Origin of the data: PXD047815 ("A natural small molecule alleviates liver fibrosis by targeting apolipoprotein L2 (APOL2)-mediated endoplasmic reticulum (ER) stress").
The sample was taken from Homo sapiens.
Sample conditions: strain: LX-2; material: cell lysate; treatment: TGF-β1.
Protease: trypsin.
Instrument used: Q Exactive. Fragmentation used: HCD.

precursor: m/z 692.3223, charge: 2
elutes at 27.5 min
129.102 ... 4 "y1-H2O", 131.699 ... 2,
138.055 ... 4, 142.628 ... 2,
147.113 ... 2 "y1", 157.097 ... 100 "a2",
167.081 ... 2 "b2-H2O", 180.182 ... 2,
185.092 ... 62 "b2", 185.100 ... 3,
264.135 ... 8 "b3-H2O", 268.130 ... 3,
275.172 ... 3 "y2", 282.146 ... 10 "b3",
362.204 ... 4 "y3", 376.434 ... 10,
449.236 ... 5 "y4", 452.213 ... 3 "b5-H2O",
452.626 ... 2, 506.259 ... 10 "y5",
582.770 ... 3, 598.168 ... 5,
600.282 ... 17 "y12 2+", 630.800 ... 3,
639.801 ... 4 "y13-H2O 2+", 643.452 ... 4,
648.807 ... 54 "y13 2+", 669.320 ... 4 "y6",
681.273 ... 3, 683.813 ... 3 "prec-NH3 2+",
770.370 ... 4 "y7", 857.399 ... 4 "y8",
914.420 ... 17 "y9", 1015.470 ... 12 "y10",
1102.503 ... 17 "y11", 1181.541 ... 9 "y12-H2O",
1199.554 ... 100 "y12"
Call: SPPSTGSTYGSSQK
Conf.: 99%
Mods: none | Precursor error: -1.0 ppm | Explained intensity: 91% | Backbone bonds with an ion: 13 of 13 | Source protein: Thyroid hormone receptor-associated protein 3 (THRAP3, Q9Y2W1) | Species: Homo sapiens | Precursor neutral mass: 1382.630 Da | Order not shown by the fragments: none